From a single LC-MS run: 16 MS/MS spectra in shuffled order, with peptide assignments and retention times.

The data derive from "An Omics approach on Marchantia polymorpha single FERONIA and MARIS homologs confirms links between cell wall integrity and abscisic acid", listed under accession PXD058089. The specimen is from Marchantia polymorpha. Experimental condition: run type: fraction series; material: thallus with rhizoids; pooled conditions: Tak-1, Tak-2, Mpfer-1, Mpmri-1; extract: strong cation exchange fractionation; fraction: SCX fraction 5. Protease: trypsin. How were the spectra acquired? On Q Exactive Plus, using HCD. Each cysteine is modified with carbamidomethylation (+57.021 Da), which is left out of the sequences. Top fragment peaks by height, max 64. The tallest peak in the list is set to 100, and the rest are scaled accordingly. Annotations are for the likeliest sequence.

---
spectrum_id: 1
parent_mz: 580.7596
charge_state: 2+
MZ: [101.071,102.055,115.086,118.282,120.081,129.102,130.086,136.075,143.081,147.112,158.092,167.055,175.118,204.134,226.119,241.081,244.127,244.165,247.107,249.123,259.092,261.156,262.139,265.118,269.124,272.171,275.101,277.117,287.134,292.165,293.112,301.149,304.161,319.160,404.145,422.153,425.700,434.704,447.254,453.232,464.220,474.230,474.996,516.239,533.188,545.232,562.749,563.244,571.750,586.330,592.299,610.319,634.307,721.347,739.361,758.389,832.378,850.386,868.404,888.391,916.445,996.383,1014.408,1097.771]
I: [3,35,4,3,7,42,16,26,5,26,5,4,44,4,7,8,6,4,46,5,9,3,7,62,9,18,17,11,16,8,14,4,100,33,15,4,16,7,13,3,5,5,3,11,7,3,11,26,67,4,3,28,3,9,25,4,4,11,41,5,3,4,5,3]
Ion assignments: y1 +K (147.11) | y2 +D (262.14) | y3 +G (319.16) | y4 +K (447.25) | y5 +Y (610.32) | y6 +E (739.36) | y7 +E (868.40) | y7²⁺ (434.70) | y8²⁺ +Y (516.24) | b2 +EY (293.11) | b3 +E (422.15) | b8 (1014.41) | y1-H2O (129.10) | y1-NH3 (130.09) | y2-H2O (244.13) | y3-H2O (301.15) | y5-H2O (592.30) | y6-H2O (721.35) | y7-H2O (850.39) | y7-H2O²⁺ (425.70) | b2-H2O (275.10) | b3-H2O (404.15) | b4-H2O (533.19) | b8-H2O (996.38) | a1 (102.06) | a2 (265.12) | p-H2O²⁺ (571.75) | internal-EE-H2O (241.08) | internal-EE (259.09) | internal-YK (292.17) | imm Y (136.08)
Likeliest peptide: EYEEYKGDK
Posterior probability: 99%
Retention time: 14.6 min

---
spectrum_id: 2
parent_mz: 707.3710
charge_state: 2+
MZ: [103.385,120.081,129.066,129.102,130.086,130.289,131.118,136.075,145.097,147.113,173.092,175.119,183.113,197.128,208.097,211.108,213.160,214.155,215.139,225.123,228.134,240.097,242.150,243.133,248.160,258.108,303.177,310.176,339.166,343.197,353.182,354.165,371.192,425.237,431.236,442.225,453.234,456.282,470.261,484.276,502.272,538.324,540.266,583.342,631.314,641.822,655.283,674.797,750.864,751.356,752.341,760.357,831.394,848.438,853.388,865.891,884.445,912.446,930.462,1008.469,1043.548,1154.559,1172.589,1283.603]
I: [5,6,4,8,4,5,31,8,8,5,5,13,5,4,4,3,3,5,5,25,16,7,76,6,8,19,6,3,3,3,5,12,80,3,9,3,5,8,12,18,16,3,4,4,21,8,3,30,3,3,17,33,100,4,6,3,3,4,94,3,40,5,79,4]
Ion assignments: y1 +R (175.12) | y2 +Q (303.18) | y3 +Q (431.24) | y4 +A (502.27) | y5 +E (631.31) | y6 +E (760.36) | y7 +A (831.39) | y8 +V (930.46) | y9 +I (1043.55) | y10 +E (1172.59) | b2 +LQ (242.15) | b3 +E (371.19) | b4 +I (484.28) | b5 +V (583.34) | y8-H2O (912.45) | y11-H2O²⁺ (641.82) | b2-NH3 (225.12) | b3-H2O (353.18) | b3-NH3 (354.17) | a2 (214.16) | a3 (343.20) | a4 (456.28) | internal-IV (213.16) | internal-EI-CO (215.14) | internal-QE-H2O (240.10) | internal-EI (243.13) | internal-QE (258.11) | internal-QEIV (470.26)
Likeliest peptide: LQEIVAEEAQQR
Posterior probability: 99%
Retention time: 48.2 min

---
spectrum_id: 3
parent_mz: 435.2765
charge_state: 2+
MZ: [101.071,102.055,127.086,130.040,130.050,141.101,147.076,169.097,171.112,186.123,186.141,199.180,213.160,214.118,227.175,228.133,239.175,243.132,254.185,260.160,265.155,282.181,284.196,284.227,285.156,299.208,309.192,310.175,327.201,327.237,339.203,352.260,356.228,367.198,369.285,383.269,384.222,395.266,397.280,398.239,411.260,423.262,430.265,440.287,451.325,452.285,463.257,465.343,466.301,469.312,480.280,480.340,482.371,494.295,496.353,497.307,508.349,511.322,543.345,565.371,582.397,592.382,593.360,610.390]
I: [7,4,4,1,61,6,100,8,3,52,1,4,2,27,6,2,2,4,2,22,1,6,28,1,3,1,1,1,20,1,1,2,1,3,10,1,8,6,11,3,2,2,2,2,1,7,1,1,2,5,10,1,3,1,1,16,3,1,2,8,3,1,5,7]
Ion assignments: y1 +Q (147.08) | y2 +L (260.16) | y4 +GL (430.27) | y5 +L (543.35) | b2 +NV (214.12) | b3 +L (327.20) | b4 +L (440.29) | b5 +G (497.31) | b6 +L (610.39) | y1-NH3 (130.05) | y2-NH3 (243.13) | b3-H2O (309.19) | b3-NH3 (310.18) | b4-NH3 (423.26) | b5-NH3 (480.28) | b6-H2O (592.38) | b6-NH3 (593.36) | a2 (186.12) | a3 (299.21) | a5 (469.31) | a6 (582.40) | internal-LG (171.11) | internal-LL-CO (199.18) | internal-VL (213.16) | internal-LL (227.18) | internal-LLG (284.20) | internal-LLGL (397.28) | imm Q (101.07)
Likeliest peptide: NVLLGLLQ
Posterior probability: 99%
Retention time: 92.6 min

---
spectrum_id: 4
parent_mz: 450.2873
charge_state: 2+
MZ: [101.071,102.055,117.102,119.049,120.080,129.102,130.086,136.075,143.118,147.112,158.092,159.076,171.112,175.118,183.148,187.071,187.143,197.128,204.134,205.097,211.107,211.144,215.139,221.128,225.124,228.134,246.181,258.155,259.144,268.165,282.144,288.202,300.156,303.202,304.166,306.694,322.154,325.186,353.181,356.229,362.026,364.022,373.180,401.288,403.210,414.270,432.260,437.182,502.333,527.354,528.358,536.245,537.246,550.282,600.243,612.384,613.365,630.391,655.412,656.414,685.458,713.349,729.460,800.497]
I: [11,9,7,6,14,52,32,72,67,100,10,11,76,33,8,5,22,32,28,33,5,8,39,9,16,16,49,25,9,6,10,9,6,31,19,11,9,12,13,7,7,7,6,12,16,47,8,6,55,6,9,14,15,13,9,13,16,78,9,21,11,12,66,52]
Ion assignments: y1 +R (175.12) | y2 +L (288.20) | y3 +L (401.29) | y4 +T (502.33) | y5 +Q (630.39) | y6 +V (729.46) | y7 +A (800.50) | b2 +VA (171.11) | y1-NH3 (158.09) | y5-H2O (612.38) | y5-NH3 (613.37) | y5-H2O²⁺ (306.69) | y6-H2O²⁺ (356.23) | a2 (143.12) | imm Q (101.07)
Likeliest peptide: VAVQTLLR
Posterior probability: 99%
Likely co-fragmented peptide: ELGAIPIGK (2+), giving y1 (147.11) | y2 (204.13) | b3 (300.16) | y4 (414.27) | y5 (527.35) | y7 (655.41)
Retention time: 58.9 min

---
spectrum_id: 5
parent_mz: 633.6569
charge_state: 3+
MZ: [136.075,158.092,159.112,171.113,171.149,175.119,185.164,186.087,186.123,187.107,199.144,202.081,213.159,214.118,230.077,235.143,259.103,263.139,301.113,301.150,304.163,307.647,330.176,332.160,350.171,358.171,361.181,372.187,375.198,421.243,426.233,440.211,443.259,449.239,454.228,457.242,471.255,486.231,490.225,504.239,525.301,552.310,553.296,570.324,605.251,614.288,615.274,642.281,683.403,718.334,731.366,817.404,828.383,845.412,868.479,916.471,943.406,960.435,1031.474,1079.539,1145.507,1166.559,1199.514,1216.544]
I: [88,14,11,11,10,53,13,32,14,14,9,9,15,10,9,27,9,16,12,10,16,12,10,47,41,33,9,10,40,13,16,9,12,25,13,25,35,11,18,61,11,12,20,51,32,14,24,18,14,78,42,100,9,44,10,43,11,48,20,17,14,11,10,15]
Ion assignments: y1 +R (175.12) | y2 +E (304.16) | y3 +A (375.20) | y4 +E (504.24) | y6 +VQ (731.37) | y7 +N (845.41) | y8 +D (960.44) | y9 +A (1031.47) | y10 +N (1145.51) | y11 +A (1216.54) | b2 +IG (171.11) | b4 +SN (372.19) | b5 +V (471.26) | b6 +V (570.32) | b7 +I (683.40) | b9 +AN (868.48) | y1-NH3 (158.09) | y3-NH3 (358.17) | y4-H2O (486.23) | y5-H2O (614.29) | y5-NH3 (615.27) | y5-H2O²⁺ (307.65) | y7-NH3 (828.38) | y8-NH3 (943.41) | b5-NH3 (454.23) | b6-H2O (552.31) | b6-NH3 (553.30) | a5 (443.26) | internal-VV-CO (171.15) | internal-VI-CO (185.16) | internal-AN (186.09) | internal-NV-CO (186.12) | internal-VV (199.14) | internal-SN (202.08) | internal-VI (213.16) | internal-NV (214.12) | internal-DN (230.08) | internal-GSN (259.10) | internal-NAD (301.11) | internal-SNV (301.15)
Likeliest peptide: IGSNVVIANADNVQEAER
Posterior probability: 99%
Likely co-fragmented peptide: VSYVVLDEADR (2+), giving b2 (187.11) | b3 (350.17) | y3 (361.18) | b4 (449.24) | y4 (490.23) | y5 (605.25) | y6 (718.33) | y7 (817.40) | y8 (916.47) | y9 (1079.54) | y10 (1166.56)
Retention time: 64.3 min

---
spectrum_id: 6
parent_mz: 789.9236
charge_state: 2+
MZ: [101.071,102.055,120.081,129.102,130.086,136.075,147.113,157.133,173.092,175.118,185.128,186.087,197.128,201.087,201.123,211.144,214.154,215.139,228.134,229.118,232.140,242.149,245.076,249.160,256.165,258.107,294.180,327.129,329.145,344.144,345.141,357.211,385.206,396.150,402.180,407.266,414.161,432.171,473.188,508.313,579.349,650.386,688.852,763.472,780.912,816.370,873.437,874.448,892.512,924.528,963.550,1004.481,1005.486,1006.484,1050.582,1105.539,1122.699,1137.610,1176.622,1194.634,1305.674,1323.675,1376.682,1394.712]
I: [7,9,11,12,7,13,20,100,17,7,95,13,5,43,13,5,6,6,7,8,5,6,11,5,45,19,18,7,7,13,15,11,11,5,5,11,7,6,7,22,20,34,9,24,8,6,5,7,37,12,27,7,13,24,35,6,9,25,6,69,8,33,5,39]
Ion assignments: y1 +K (147.11) | y2 +F (294.18) | y3 +L (407.27) | y4 +T (508.31) | y5 +A (579.35) | y6 +A (650.39) | y7 +I (763.47) | y8 +E (892.51) | y9 +A (963.55) | y10 +S (1050.58) | y11 +S (1137.61) | y12 +G (1194.63) | y13 +E (1323.68) | y14 +A (1394.71) | b2 +AI (185.13) | b3 +A (256.17) | b4 +E (385.21) | b9 (816.37) | y1-H2O (129.10) | y1-NH3 (130.09) | y12-H2O (1176.62) | y13-H2O (1305.67) | y14-H2O²⁺ (688.85) | a2 (157.13) | a4 (357.21) | p-H2O²⁺ (780.91) | internal-AT (173.09) | internal-TL-H2O (197.13) | internal-AE (201.09) | internal-TL (215.14) | internal-AEG (258.11) | internal-AEGS (345.14) | imm E (102.06) | imm F (120.08)
Likeliest peptide: AIAEGSSAEIAATLFK
Posterior probability: 99%
Retention time: 83.9 min

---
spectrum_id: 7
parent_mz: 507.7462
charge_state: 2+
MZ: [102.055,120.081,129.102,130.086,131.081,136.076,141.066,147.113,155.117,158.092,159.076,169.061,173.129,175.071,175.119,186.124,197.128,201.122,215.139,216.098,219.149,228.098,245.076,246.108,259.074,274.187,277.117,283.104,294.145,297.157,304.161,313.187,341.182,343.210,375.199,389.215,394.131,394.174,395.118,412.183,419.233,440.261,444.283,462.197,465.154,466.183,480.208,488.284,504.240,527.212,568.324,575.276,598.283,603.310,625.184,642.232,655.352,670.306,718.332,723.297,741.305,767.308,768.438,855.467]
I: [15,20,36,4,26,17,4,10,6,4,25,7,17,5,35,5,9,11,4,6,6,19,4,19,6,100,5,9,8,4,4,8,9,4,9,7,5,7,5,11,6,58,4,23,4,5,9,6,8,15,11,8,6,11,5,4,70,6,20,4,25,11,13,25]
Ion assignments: y1 +R (175.12) | y2 +V (274.19) | y3 +D (389.22) | y4 +V (488.28) | y5 +D (603.31) | y6 +D (718.33) | b2 +[-17.0265]-QG (169.06) | b3 +K (297.16) | b4 +D (412.18) | b5 +D (527.21) | b7 +VD (741.31) | y1-NH3 (158.09) | b4-H2O (394.17) | b7-H2O (723.30) | a2 (141.07)
Likeliest peptide: [-17.0265]-QGKDDVDVR
Posterior probability: 99%
Likely co-fragmented peptide: SASISQPPAR (2+), giving b2 (159.08) | b3 (246.11) | y3 (343.21) | y4 (440.26) | y5 (568.32) | y6 (655.35) | y7 (768.44) | y8 (855.47)
Retention time: 22.7 min

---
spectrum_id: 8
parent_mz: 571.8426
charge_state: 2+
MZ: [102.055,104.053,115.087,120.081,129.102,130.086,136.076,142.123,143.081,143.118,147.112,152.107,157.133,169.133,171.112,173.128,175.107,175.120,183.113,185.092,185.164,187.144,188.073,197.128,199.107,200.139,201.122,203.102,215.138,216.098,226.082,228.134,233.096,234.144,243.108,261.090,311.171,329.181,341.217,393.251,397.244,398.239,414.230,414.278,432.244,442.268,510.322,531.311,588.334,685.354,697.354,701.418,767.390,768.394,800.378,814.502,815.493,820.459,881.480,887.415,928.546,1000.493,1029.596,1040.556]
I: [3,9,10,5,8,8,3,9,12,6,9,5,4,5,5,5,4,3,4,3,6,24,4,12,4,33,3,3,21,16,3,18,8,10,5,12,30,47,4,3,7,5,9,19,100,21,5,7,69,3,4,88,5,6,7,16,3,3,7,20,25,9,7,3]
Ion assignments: y1 +K (147.11) | y2 +S (234.14) | y4 +PT (432.24) | y5 +V (531.31) | y6 +G (588.33) | y7 +I (701.42) | y8 +I (814.50) | y9 +N (928.55) | y10 +T (1029.60) | b2 +LT (215.14) | b3 +N (329.18) | b4 +I (442.27) | y1-H2O (129.10) | y1-NH3 (130.09) | y4-H2O (414.23) | b2-H2O (197.13) | b3-H2O (311.17) | a2 (187.14) | internal-IG-CO (143.12) | internal-IG (171.11) | internal-PT (199.11) | internal-NI-CO (200.14) | internal-TN (216.10) | internal-NI (228.13) | internal-NII (341.22) | internal-NIIG (398.24)
Likeliest peptide: LTNIIGVPTSK
Posterior probability: 99%
Retention time: 64.1 min

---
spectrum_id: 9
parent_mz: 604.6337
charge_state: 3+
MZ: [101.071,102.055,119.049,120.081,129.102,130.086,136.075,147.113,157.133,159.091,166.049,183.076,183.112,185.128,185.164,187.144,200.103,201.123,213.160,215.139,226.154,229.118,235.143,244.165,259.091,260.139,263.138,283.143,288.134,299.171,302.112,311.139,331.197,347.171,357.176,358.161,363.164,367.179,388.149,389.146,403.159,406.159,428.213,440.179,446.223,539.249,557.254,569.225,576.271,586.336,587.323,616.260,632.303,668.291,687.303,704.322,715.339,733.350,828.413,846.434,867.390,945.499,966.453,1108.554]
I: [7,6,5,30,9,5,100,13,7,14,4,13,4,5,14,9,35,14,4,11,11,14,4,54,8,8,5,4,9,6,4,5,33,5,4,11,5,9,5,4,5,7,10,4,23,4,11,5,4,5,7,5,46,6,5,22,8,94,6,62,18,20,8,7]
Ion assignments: y1 +K (147.11) | y2 +P (244.17) | y3 +S (331.20) | y4 +D (446.22) | y5 +W (632.30) | y6 +T (733.35) | y6²⁺ (367.18) | y7 +I (846.43) | y8 +V (945.50) | b2 +AQ (200.10) | b3 +V (299.17) | b4 +E (428.21) | b5 +E (557.25) | b6 +F (704.32) | b7 +Y (867.39) | b8 +V (966.45) | y1-H2O (129.10) | y1-NH3 (130.09) | y2-H2O (226.15) | y6-H2O (715.34) | b2-NH3 (183.08) | b5-H2O (539.25) | b6-NH3 (687.30) | internal-VI-CO (185.16) | internal-IT-CO (187.14) | internal-VE-CO (201.12) | internal-VI (213.16) | internal-IT (215.14) | internal-VE (229.12) | internal-YV-CO (235.14) | internal-EE (259.09) | internal-TW-CO (260.14) | internal-YV (263.14) | internal-FY-CO (283.14) | internal-TW (288.13) | internal-WD (302.11) | internal-FY (311.14) | internal-QVE (357.18) | internal-VEE (358.16) | internal-EEF-H2O (388.15) | internal-WDS (389.15) | internal-TWD (403.16) | internal-EEF (406.16) | internal-EFY (440.18) | internal-EEFY (569.23) | imm Q (101.07) | imm E (102.06) | imm F (120.08) | imm Y (136.08) | imm W (159.09)
Likeliest peptide: AQVEEFYVITWDSPK
Posterior probability: 99%
Retention time: 87.1 min

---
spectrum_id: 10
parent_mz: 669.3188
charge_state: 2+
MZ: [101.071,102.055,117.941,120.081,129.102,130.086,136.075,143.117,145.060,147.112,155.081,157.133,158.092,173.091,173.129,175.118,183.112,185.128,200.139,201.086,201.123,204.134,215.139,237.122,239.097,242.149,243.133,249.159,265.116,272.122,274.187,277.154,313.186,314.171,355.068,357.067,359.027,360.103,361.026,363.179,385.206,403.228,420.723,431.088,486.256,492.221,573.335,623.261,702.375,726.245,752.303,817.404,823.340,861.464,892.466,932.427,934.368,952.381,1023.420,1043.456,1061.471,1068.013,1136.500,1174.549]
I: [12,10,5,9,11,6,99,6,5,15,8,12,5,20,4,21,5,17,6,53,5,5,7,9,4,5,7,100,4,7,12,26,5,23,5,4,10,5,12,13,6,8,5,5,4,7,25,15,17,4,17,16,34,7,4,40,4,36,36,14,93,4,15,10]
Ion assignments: y1 +R (175.12) | y2 +V (274.19) | y3 +E (403.23) | y5 +GL (573.34) | y6 +E (702.38) | y7 +D (817.40) | y8 +D (932.43) | y9 +E (1061.47) | y10 +L (1174.55) | b2 +YL (277.15) | y1-NH3 (158.09) | y9-H2O (1043.46) | a2 (249.16) | internal-LE-CO (215.14) | internal-LE (243.13) | internal-EDD (360.10) | imm E (102.06) | imm Y (136.08)
Likeliest peptide: YLEDDEGLEVR
Posterior probability: 90%
Retention time: 59.0 min

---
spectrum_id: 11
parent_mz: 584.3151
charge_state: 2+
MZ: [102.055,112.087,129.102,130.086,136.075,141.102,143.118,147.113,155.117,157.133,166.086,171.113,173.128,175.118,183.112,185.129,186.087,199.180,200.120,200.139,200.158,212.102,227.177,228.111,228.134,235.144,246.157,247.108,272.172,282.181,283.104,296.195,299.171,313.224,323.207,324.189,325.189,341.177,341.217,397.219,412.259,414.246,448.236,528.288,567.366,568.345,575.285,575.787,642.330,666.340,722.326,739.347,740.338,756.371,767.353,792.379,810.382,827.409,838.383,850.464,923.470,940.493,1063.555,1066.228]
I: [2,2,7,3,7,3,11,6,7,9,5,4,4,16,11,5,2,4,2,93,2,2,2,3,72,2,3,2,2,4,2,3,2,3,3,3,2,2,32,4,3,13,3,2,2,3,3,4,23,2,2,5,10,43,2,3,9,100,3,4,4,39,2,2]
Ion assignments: y1 +R (175.12) | y2 +A (246.16) | y4 +PA (414.25) | y5 +N (528.29) | y7 +GG (642.33) | y8 +N (756.37) | y9 +A (827.41) | y10 +I (940.49) | b2 +NL (228.13) | b3 +I (341.22) | b4 +A (412.26) | y4-NH3 (397.22) | y8-NH3 (739.35) | y9-NH3 (810.38) | y10-NH3 (923.47) | b3-H2O (323.21) | b3-NH3 (324.19) | a2 (200.14) | a3 (313.22) | internal-IA-CO (157.13) | internal-IA (185.13) | internal-AN (186.09) | internal-LI-CO (199.18) | internal-NP (212.10) | internal-LI (227.18) | internal-IAN (299.17) | imm R-NH3 (112.09)
Likeliest peptide: NLIANGGNPAAR
Posterior probability: 99%
Retention time: 36.4 min

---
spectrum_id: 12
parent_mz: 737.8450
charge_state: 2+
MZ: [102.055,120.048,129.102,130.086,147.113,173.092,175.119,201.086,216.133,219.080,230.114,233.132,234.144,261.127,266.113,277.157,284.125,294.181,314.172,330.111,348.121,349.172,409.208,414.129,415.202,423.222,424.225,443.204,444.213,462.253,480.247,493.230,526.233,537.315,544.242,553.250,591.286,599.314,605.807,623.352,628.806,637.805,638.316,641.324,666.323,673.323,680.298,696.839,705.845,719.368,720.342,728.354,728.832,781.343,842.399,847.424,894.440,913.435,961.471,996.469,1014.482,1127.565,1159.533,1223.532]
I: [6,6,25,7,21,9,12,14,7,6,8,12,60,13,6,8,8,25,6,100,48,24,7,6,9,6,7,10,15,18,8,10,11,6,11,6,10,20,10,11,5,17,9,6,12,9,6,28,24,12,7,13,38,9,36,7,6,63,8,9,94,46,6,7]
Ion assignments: y1 +K (147.11) | y2 +S (234.14) | y3 +D (349.17) | y4 +L (462.25) | y5 +H (599.31) | y6 +E (728.35) | y7 +N (842.40) | y8 +A (913.44) | y9 +T (1014.48) | y10 +L (1127.57) | y11²⁺ +M[+15.9949] (637.81) | y12²⁺ +A (673.32) | b2 +EA (201.09) | b3 +M[+15.9949] (348.12) | y1-H2O (129.10) | y1-NH3 (130.09) | y2-H2O (216.13) | y9-H2O (996.47) | y11-CH4SO²⁺ (605.81) | y12-CH4SO²⁺ (641.32) | b3-CH4SO (284.13) | b3-H2O (330.11) | b5-H2O (544.24) | b11-H2O (1223.53) | a1 (102.06) | a2 (173.09) | p-CH4SO²⁺ (705.85) | p-H2O²⁺ (728.83) | internal-AM[+15.9949] (219.08) | internal-M[+15.9949]L-CO (233.13) | internal-M[+15.9949]L (261.13)
Likeliest peptide: EAM[+15.9949]LTANEHLDSK
Posterior probability: 99%
Retention time: 31.7 min

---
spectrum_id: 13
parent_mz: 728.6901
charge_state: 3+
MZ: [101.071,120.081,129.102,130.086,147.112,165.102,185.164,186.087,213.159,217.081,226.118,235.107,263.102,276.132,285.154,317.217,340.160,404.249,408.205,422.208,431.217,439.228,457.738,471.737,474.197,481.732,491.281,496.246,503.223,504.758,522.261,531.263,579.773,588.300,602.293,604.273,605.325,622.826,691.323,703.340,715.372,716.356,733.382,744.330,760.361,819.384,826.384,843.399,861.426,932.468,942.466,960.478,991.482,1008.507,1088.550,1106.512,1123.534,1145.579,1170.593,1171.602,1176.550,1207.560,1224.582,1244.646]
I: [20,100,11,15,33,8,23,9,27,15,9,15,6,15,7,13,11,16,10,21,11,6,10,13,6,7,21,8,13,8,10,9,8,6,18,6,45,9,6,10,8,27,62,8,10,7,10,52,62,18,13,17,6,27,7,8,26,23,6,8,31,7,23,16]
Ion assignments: y1 +K (147.11) | y3 +GI (317.22) | y4 +S (404.25) | y5 +S (491.28) | y6 +N (605.33) | y7 +Q (733.38) | y9 +FQ (1008.51) | y9²⁺ (504.76) | y10 +D (1123.53) | y11 +T (1224.58) | b4 (439.23) | b5 +Y (602.29) | b6 +T (703.34) | b7 +G (760.36) | b9 +TV (960.48) | b11 +TD (1176.55) | y1-H2O (129.10) | y1-NH3 (130.09) | y6-NH3 (588.30) | y7-H2O (715.37) | y7-NH3 (716.36) | y9-NH3 (991.48) | y9-NH3²⁺ (496.25) | y10-NH3 (1106.51) | y11-NH3 (1207.56) | b8-H2O (843.40) | b9-H2O (942.47) | internal-TD (217.08) | internal-PQ (226.12) | internal-DF-CO (235.11) | internal-DF (263.10) | internal-FQ (276.13) | internal-PQN (340.16) | internal-PQNY (503.22) | internal-PQNYT (604.27) | imm Q (101.07) | imm F (120.08)
Likeliest peptide: VPQNYTGTVTDFQQNSSGIK
Posterior probability: 99%
Retention time: 69.0 min

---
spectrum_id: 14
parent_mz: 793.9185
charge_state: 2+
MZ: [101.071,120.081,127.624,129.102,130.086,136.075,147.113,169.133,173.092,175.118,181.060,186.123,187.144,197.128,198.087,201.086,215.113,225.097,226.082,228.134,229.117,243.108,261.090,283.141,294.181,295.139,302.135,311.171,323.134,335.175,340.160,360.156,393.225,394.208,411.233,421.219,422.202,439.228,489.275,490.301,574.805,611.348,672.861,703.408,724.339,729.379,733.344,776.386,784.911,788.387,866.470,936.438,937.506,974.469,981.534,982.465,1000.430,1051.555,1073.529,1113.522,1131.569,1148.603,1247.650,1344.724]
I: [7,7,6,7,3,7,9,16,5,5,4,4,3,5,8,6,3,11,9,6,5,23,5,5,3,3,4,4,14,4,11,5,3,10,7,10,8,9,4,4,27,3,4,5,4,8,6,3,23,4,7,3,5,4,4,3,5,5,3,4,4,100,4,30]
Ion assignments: y1 +R (175.12) | y5 (489.28) | y7 +TL (703.41) | y8 +Y (866.47) | y9 +A (937.51) | y10 +N (1051.56) | y11 +P (1148.60) | y11²⁺ (574.81) | y13 +PV (1344.72) | y13²⁺ (672.86) | b2 +QN (243.11) | b3 +P (340.16) | b4 +V (439.23) | y11-NH3 (1131.57) | b2-H2O (225.10) | b2-NH3 (226.08) | b3-NH3 (323.13) | b4-H2O (421.22) | b4-NH3 (422.20) | a1 (101.07) | a2 (215.11) | a4 (411.23) | p-H2O²⁺ (784.91) | internal-PV-CO (169.13) | internal-PV (197.13) | internal-PNA (283.14) | internal-PVP (294.18) | internal-NPV (311.17) | imm Y (136.08)
Likeliest peptide: QNPVPNAYTLAVSGR
Posterior probability: 99%
Retention time: 72.2 min

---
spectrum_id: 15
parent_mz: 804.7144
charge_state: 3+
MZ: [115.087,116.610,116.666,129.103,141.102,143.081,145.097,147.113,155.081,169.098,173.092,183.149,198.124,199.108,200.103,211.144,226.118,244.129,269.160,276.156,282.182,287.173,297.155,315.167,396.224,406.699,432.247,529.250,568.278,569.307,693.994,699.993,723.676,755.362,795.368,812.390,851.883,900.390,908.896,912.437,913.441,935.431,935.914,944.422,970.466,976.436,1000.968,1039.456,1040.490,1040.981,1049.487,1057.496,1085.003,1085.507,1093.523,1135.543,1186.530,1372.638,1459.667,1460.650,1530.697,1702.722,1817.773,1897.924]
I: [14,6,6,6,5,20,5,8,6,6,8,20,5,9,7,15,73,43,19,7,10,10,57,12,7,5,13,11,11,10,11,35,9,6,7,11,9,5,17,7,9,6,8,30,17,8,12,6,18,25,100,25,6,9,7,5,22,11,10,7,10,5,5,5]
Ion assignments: y1 +K (147.11) | y2 +E (276.16) | y4 +GV (432.25) | y5 +H (569.31) | y7 +GE (755.36) | y8 +G (812.39) | y8²⁺ (406.70) | y9 +T (913.44) | y10 +G (970.47) | y11 +S (1057.50) | y11²⁺ (529.25) | y12 +E (1186.53) | y14 +SV (1372.64) | y15 +S (1459.67) | y16 +A (1530.70) | y18 +GD (1702.72) | y18²⁺ (851.88) | y19²⁺ +N (908.90) | y20²⁺ +A (944.42) | y21²⁺ +L (1000.97) | y22²⁺ +P (1049.49) | y23²⁺ +A (1085.00) | y23³⁺ (723.68) | y24²⁺ +T (1135.54) | b2 +AA (143.08) | b3 +T (244.13) | b4 +A (315.17) | b12 (1040.49) | y1-H2O (129.10) | y8-NH3 (795.37) | y19-NH3²⁺ (900.39) | y20-H2O²⁺ (935.43) | y20-NH3²⁺ (935.91) | y22-NH3²⁺ (1040.98) | b3-H2O (226.12) | b4-H2O (297.16) | a2 (115.09) | a4 (287.17) | internal-AP-CO (141.10) | internal-AT-CO (145.10) | internal-AT-H2O (155.08) | internal-AP (169.10) | internal-AT (173.09) | internal-PL-CO (183.15) | internal-PL (211.14) | internal-APL (282.18) | internal-PLAN (396.22) | y23²⁺ M+1 (1085.51)
Likeliest peptide: AATAPLANGDASSVESGTGGEHGVEK
Posterior probability: 99%
Retention time: 45.2 min

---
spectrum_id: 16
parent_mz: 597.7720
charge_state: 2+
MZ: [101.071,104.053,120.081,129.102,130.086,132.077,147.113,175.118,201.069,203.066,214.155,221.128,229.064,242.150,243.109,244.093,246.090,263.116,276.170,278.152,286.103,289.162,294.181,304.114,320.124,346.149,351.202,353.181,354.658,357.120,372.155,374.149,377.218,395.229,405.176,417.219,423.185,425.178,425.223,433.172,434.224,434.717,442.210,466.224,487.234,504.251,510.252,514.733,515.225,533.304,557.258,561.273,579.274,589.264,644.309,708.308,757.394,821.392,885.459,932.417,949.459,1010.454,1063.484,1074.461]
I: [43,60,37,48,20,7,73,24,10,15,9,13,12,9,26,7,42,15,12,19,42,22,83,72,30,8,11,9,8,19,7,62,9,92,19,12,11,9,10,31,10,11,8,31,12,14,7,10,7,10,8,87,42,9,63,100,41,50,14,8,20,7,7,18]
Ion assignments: y1 +R (175.12) | y3 +GG (289.16) | y4 +Q (417.22) | y5 +S (504.25) | y6 +G (561.27) | y7 +M[+15.9949] (708.31) | y7²⁺ (354.66) | y8 +I (821.39) | y9 +Q (949.46) | y10 +N (1063.48) | b2 +MN (246.09) | b3 +Q (374.15) | b4 +I (487.23) | y7-CH4SO (644.31) | y8-CH4SO (757.39) | y9-NH3 (932.42) | y9-H2O²⁺ (466.22) | b2-NH3 (229.06) | b3-NH3 (357.12) | a3 (346.15) | internal-QGG (243.11) | internal-IM[+15.9949]GS (405.18) | imm Q (101.07) | imm M (104.05)
Likeliest peptide: MNQIM[+15.9949]GSQGGR
Posterior probability: 99%
Retention time: 15.6 min